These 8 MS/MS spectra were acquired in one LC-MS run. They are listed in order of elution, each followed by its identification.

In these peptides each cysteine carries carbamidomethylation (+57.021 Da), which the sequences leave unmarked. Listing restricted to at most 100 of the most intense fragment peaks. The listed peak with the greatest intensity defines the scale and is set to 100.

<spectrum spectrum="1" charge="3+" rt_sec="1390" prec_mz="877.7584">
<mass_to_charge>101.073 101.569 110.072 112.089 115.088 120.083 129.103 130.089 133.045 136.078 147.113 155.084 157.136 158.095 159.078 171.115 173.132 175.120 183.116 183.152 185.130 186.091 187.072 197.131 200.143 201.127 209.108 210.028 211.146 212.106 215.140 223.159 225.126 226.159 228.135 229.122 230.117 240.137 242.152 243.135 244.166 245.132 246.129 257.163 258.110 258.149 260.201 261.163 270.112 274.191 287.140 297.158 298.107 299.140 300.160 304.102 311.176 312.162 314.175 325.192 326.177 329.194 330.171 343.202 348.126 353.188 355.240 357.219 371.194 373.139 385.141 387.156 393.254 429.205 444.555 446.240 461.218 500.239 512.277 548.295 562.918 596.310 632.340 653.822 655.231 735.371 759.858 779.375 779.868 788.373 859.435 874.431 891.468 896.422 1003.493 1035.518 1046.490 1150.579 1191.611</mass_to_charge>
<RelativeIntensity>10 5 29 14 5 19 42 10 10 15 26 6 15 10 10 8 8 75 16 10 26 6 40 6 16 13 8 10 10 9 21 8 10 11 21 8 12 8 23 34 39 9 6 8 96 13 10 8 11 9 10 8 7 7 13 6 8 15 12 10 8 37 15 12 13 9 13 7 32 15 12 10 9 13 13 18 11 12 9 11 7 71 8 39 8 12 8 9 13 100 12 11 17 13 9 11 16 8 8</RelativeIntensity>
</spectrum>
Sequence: ADALEIQVTDGPDDKGDMFQRPGR
Probability: 0.99
Runners-up: none close
Labelled peaks: 101.073 [imm. Q] | 112.089 [imm. R-NH3] | 120.083 [imm. F] | 155.084 [int GP] | 157.136 [int AL-CO] | 158.095 [y_1-NH3] | 159.078 [a_2] | 175.120 [y_1] | 185.130 [int AL] | 187.072 [b_2] | 215.140 [int LE-CO] | 225.126 [int LE-H2O] | 228.135 [int QV] | 230.117 [a_3] | 242.152 [int IQ] | 243.135 [int LE] | 258.110 [b_3] | 270.112 [int DGP] | 314.175 [int ALE] | 329.194 [y_3] | 343.202 [a_4] | 353.188 [b_4-H2O] | 371.194 [b_4] | 446.240 [y_7++] | 500.239 [b_5] | 596.310 [y_10++] | 653.822 [y_11++] | 759.858 [y_13++] | 779.375 [y_14-H2O++] | 779.868 [y_14-NH3++] | 788.373 [y_14++] | 874.431 [y_7-NH3] | 891.468 [y_7] | 1046.490 [y_9-NH3] | 1191.611 [y_10]

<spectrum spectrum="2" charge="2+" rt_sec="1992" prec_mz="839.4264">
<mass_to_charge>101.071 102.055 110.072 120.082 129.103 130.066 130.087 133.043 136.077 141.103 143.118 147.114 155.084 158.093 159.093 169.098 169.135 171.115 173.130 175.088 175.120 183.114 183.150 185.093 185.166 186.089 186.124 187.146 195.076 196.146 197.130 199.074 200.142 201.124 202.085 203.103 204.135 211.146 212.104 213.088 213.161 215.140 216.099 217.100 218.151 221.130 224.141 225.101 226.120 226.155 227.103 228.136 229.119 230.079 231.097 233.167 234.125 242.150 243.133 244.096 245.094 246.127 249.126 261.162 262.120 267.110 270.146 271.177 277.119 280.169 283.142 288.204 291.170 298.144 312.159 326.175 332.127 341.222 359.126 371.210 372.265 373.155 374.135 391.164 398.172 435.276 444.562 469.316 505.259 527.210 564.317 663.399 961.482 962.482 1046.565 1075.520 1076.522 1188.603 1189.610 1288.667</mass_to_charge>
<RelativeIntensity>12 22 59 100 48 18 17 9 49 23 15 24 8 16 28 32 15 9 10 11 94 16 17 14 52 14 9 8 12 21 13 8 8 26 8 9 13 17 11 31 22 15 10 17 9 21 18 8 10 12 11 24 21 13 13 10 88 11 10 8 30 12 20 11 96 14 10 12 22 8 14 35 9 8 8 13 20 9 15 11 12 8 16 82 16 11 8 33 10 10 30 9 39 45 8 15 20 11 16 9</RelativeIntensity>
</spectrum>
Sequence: NFEVLNPANDEFIR
Probability: 0.99
Runners-up: none close
Labelled peaks: 102.055 [imm. E] | 120.082 [imm. F] | 158.093 [y_1-NH3] | 175.120 [y_1] | 234.125 [a_2] | 245.094 [b_2-NH3] | 262.120 [b_2] | 271.177 [y_2-NH3] | 283.142 [int NPA] | 288.204 [y_2] | 373.155 [b_3-H2O] | 374.135 [b_3-NH3] | 391.164 [b_3] | 398.172 [int PAND] | 435.276 [y_3] | 527.210 [int PANDE] | 564.317 [y_4] | 961.482 [y_8] | 962.482 [y_8 isotope] | 1075.520 [y_9] | 1076.522 [y_9 isotope] | 1188.603 [y_10]

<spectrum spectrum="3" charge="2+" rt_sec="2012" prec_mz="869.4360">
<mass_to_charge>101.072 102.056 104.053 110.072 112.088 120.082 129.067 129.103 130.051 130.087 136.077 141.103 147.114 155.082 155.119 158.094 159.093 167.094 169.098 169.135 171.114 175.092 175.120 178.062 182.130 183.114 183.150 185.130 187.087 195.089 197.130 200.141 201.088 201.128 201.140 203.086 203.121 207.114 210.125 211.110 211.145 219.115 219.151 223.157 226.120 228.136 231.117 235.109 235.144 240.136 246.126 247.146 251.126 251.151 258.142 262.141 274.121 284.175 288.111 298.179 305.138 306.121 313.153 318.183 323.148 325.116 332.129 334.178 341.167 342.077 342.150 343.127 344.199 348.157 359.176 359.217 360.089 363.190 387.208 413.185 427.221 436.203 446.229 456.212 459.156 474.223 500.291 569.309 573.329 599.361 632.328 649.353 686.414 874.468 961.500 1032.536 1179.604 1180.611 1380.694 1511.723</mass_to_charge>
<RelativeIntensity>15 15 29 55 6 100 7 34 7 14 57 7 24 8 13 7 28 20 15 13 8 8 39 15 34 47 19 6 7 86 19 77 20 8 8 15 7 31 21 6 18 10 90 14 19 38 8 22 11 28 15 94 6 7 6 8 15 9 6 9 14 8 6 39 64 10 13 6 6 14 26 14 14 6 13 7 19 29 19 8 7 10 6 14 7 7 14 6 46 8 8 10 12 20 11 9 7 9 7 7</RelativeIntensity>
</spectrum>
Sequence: QVMAEFASPGAPVFMR
Probability: 0.99
Runners-up: none close
Labelled peaks: 101.072 [a_1] | 102.056 [imm. E] | 104.053 [imm. M] | 112.088 [imm. R-NH3] | 120.082 [imm. F] | 158.094 [y_1-NH3] | 175.120 [y_1] | 200.141 [a_2] | 210.125 [b_2-H2O] | 211.110 [b_2-NH3] | 226.120 [int PGA] | 228.136 [b_2] | 313.153 [int ASPG] | 332.129 [int MAE] | 341.167 [b_3-H2O] | 342.150 [b_3-NH3] | 344.199 [int PVF] | 348.157 [int AEF] | 359.176 [b_3] | 413.185 [b_4-NH3] | 436.203 [y_3-NH3] | 569.309 [int PGAPVF] | 632.328 [y_5-NH3] | 649.353 [y_5] | 874.468 [y_8] | 961.500 [y_9] | 1032.536 [y_10] | 1179.604 [y_11] | 1180.611 [y_11 isotope]

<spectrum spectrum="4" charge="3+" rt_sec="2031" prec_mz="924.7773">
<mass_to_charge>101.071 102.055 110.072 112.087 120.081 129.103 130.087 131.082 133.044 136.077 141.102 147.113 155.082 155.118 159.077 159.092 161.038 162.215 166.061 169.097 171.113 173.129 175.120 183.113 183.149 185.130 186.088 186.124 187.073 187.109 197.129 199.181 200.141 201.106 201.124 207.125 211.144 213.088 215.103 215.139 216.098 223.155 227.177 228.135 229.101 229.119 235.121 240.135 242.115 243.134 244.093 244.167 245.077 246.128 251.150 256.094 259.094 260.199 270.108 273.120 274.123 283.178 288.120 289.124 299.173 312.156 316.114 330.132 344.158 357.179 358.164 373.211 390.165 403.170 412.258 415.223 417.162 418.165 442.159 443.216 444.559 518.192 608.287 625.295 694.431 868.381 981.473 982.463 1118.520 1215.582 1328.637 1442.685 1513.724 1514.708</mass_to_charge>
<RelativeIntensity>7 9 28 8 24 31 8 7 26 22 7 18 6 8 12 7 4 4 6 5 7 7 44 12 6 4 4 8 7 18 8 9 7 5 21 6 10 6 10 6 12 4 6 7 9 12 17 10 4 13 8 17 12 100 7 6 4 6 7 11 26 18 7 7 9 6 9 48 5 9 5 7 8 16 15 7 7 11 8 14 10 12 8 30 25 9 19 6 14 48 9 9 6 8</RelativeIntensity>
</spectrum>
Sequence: CLEDAVSQGADIANLPHLQDYTADR
Probability: 0.99
Runners-up: none close
Labelled peaks: 101.071 [imm. Q] | 102.055 [imm. E] | 110.072 [imm. H] | 112.087 [imm. R-NH3] | 133.044 [a_1] | 136.077 [imm. Y] | 175.120 [y_1] | 244.093 [int GAD] | 246.128 [a_2] | 270.108 [int TAD-H2O] | 273.120 [y_2-NH3] | 274.123 [b_2] | 288.120 [int TAD] | 299.173 [int IAN] | 316.114 [int EDA] | 344.158 [y_3-NH3] | 357.179 [int LQD] | 358.164 [int LED] | 403.170 [b_3] | 412.258 [int IANL] | 518.192 [b_4] | 608.287 [y_10++] | 625.295 [y_5] | 868.381 [y_7] | 981.473 [y_8] | 1118.520 [y_9] | 1215.582 [y_10] | 1328.637 [y_11] | 1442.685 [y_12] | 1513.724 [y_13]

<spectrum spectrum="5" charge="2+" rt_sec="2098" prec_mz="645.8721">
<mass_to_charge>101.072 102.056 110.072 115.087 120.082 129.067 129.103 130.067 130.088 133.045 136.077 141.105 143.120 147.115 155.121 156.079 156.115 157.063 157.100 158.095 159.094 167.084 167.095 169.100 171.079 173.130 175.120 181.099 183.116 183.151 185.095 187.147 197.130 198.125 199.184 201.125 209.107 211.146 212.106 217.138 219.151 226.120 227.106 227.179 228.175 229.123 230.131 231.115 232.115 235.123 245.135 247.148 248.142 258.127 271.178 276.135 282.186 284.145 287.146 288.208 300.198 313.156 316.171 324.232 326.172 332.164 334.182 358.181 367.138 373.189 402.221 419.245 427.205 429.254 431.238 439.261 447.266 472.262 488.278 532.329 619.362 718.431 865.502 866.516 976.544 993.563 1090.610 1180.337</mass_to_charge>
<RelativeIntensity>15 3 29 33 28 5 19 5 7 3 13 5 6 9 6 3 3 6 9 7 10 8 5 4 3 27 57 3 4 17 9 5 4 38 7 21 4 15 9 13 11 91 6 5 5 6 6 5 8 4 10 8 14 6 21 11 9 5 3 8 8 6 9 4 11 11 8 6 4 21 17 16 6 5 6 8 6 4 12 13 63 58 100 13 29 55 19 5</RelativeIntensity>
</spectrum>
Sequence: LSPQFVSLMIR
Probability: 0.99
Runners-up: none close
Labelled peaks: 101.072 [imm. Q] | 120.082 [imm. F] | 157.100 [int SP-CO] | 158.095 [y_1-NH3] | 167.084 [int SP-H2O] | 173.130 [a_2] | 175.120 [y_1] | 183.116 [b_2-H2O] | 185.095 [int SP] | 198.125 [int PQ-CO] | 201.125 [b_2] | 217.138 [int LM-CO] | 226.120 [int PQ] | 245.135 [int LM] | 248.142 [int QF-CO] | 271.178 [y_2-NH3] | 276.135 [int QF] | 288.208 [y_2] | 332.164 [int SLM] | 373.189 [int PQF] | 402.221 [y_3-NH3] | 419.245 [y_3] | 431.238 [int VSLM] | 447.266 [int FVSL] | 472.262 [int PQFV] | 488.278 [y_8-H2O++] | 532.329 [y_4] | 619.362 [y_5] | 718.431 [y_6] | 865.502 [y_7] | 976.544 [y_8-NH3] | 993.563 [y_8] | 1090.610 [y_9]

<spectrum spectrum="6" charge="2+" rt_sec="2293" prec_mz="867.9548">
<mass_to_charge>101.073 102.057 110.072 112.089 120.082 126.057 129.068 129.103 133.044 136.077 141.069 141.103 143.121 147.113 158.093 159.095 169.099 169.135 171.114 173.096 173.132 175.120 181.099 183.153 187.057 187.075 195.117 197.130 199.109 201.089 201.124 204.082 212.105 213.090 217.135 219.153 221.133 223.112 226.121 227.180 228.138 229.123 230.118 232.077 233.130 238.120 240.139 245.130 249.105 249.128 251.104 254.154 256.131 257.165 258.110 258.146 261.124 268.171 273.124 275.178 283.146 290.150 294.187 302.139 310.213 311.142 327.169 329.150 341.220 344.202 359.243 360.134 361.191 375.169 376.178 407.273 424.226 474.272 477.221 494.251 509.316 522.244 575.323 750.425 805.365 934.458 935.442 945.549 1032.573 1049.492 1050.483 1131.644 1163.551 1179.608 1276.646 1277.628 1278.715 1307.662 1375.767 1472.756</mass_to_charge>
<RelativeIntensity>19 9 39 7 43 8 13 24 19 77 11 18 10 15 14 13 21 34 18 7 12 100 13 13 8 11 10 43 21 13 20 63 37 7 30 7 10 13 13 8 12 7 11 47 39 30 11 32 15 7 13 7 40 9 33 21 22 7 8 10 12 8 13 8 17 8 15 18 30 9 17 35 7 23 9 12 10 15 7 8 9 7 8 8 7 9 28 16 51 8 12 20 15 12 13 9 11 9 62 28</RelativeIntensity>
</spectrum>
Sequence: CAQPFVSGSILTALDR
Probability: 0.99
Runners-up: none close
Labelled peaks: 101.073 [imm. Q] | 112.089 [imm. R-NH3] | 120.082 [imm. F] | 133.044 [a_1] | 158.093 [y_1-NH3] | 175.120 [y_1] | 204.082 [a_2] | 232.077 [b_2] | 258.146 [int GSI] | 273.124 [y_2-NH3] | 290.150 [y_2] | 344.202 [int PFV] | 360.134 [b_3] | 474.272 [y_4] | 575.323 [y_5] | 945.549 [y_9] | 1032.573 [y_10] | 1131.644 [y_11] | 1278.715 [y_12] | 1375.767 [y_13]

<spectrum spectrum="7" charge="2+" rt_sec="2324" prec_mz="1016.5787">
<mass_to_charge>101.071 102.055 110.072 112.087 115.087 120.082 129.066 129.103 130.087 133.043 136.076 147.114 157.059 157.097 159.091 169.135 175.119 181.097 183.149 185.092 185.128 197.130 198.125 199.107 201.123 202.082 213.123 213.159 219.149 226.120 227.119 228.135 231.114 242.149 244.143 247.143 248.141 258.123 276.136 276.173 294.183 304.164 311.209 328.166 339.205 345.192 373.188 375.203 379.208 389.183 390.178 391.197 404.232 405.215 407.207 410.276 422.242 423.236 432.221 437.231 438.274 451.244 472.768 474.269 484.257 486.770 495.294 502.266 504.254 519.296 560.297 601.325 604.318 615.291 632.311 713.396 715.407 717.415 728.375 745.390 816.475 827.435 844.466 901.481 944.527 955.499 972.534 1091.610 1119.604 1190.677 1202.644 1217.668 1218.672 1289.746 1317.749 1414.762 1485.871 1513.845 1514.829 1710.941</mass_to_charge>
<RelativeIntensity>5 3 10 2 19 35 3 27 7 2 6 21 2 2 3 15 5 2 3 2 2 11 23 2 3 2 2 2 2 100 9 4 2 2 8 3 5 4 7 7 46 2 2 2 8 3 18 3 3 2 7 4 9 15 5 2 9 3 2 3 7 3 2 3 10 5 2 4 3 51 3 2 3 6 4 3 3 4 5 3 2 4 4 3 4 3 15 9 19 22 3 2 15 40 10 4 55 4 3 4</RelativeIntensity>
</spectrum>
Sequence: SRYPQIVGAFVVPVPQFK
Probability: 0.99
Runners-up: none close
Labelled peaks: 101.071 [imm. Q] | 112.087 [imm. R-NH3] | 120.082 [imm. F] | 129.103 [y_1-H2O] | 130.087 [y_1-NH3] | 136.076 [imm. Y] | 147.114 [y_1] | 227.119 [b_2-NH3] | 228.135 [int VGA] | 244.143 [b_2] | 276.136 [int GAF] | 276.173 [y_2-H2O] | 294.183 [y_2] | 339.205 [int PQI] | 373.188 [int PQF] | 375.203 [int VGAF] | 379.208 [a_3] | 389.183 [int YPQ] | 390.178 [b_3-NH3] | 404.232 [y_3-H2O] | 405.215 [y_3-NH3] | 407.207 [b_3] | 422.242 [y_3] | 438.274 [int PQIV] | 486.770 [b_9++] | 495.294 [int PQIVG] | 502.266 [y_4-NH3] | 504.254 [b_4] | 519.296 [y_4] | 560.297 [b_10++] | 601.325 [y_5-NH3] | 615.291 [b_5-NH3] | 632.311 [b_5] | 715.407 [y_6] | 728.375 [b_6-NH3] | 745.390 [b_6] | 816.475 [a_7] | 827.435 [b_7-NH3] | 844.466 [b_7] | 901.481 [b_8] | 955.499 [b_9-NH3] | 972.534 [b_9] | 1091.610 [a_10] | 1119.604 [b_10] | 1190.677 [a_11] | 1218.672 [b_11] | 1289.746 [a_12] | 1317.749 [b_12] | 1414.762 [b_13] | 1485.871 [a_14] | 1513.845 [b_14]

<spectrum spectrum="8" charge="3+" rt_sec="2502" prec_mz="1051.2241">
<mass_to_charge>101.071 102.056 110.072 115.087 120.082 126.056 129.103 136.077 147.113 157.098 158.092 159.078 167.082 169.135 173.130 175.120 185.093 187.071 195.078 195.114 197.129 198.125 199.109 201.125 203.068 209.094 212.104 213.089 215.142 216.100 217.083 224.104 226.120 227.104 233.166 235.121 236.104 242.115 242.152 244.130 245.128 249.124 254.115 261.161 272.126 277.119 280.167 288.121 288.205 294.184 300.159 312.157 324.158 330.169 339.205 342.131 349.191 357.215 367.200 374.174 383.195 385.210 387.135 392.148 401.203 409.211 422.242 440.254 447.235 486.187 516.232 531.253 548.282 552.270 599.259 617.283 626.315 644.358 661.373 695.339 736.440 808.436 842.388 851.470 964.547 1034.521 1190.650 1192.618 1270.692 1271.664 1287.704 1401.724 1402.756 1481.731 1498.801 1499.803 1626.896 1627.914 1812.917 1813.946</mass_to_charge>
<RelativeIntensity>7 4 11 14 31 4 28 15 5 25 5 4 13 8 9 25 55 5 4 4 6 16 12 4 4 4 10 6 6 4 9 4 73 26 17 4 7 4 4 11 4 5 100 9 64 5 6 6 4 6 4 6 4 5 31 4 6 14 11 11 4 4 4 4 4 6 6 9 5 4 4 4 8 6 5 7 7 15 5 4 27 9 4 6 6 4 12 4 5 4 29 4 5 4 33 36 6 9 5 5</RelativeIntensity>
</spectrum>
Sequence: SPSIPQLTGESELADKPNPPELDTFSLLR
Probability: 0.99
Runners-up: none close
Labelled peaks: 101.071 [imm. Q] | 102.056 [imm. E] | 120.082 [imm. F] | 157.098 [a_2] | 158.092 [y_1-NH3] | 159.078 [int TG] | 167.082 [b_2-H2O] | 173.130 [int SI-CO] | 175.120 [y_1] | 185.093 [b_2] | 187.071 [int GE] | 195.114 [int PP] | 197.129 [int LT-H2O] | 198.125 [int PQ-CO] | 199.109 [int PE-CO] | 201.125 [int SI] | 209.094 [int PE-H2O] | 212.104 [int PN] | 215.142 [int LT] | 217.083 [int ES] | 226.120 [int PQ] | 227.104 [int PE] | 242.152 [int QL] | 244.130 [a_3] | 249.124 [int TF] | 254.115 [b_3-H2O] | 272.126 [b_3] | 288.121 [int TGE] | 288.205 [y_2] | 300.159 [int LAD] | 312.157 [int SEL-H2O] | 324.158 [int PPE] | 330.169 [int SEL] | 339.205 [int IPQ] | 357.215 [a_4] | 367.200 [b_4-H2O] | 385.210 [b_4] | 401.203 [int LTGE] | 440.254 [int PQLT] | 552.270 [int PPELD] | 626.315 [int PQLTGE] | 644.358 [y_11++] | 736.440 [y_6] | 851.470 [y_7] | 964.547 [y_8] | 1190.650 [y_10] | 1271.664 [y_23++] | 1287.704 [y_11] | 1498.801 [y_13] | 1499.803 [y_13 isotope] | 1626.896 [y_14]

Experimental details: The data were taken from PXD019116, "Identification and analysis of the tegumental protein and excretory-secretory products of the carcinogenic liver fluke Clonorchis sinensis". Species listed for the study: Rattus norvegicus and Clonorchis sinensis. Recorded for this sample: time: adult stage. Protease for the digest: trypsin. The mass spectrometer was LTQ Orbitrap Elite.